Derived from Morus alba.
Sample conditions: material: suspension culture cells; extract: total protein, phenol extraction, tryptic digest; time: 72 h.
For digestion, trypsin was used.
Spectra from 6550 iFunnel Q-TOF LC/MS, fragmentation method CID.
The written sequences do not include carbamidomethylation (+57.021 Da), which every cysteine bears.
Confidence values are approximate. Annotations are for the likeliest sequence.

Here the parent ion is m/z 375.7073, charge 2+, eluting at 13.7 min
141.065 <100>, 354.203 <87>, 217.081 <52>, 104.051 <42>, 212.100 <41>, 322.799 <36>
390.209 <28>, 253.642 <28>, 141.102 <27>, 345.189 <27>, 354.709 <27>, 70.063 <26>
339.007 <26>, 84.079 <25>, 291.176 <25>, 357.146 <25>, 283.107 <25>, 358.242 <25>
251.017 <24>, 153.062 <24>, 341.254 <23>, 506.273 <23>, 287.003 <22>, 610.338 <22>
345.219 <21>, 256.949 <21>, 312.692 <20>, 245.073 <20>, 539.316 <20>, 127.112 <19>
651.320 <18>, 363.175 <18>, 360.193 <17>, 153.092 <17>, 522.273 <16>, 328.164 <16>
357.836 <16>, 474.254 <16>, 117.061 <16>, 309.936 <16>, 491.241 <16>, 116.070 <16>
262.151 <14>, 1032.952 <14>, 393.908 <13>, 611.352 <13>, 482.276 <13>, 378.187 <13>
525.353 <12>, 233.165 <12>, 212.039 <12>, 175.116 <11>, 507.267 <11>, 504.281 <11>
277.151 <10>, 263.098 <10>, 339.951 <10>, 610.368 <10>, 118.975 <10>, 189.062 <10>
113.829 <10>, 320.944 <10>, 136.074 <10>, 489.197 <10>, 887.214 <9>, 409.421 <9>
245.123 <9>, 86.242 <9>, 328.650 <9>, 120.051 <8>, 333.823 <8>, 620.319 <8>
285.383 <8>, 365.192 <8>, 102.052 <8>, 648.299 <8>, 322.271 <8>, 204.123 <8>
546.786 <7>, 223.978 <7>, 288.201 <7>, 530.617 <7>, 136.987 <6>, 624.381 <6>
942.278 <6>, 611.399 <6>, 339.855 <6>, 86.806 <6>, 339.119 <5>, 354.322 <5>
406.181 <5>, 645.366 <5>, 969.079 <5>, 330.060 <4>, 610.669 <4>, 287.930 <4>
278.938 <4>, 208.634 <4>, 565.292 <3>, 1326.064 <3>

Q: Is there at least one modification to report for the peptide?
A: Yes. On the peptide: carbamylation on the N-terminus.

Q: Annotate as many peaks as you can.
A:
| m/z | ion |
|---|---|
| 141.065 | b1 |
| 212.100 | b2 |
| 70.063 | imm(P) |
| 610.338 | y6 |
| 345.219 | y3 |
| 522.273 | y5-NH3 |
| 482.276 | y4 |
| 378.187 | a4 |
| 175.116 | y1 |
| 288.201 | y2 |
| 406.181 | b4 |

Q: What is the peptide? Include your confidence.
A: [Carbamyl]-PAGHGLR
Conf.: strong

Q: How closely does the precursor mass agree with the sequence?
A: Referenced to the computed m/z of 375.7039, the error is +9.0 ppm.

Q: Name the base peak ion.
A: For m/z 141.065, the assignment is b1: the first residue (P), charge 1+.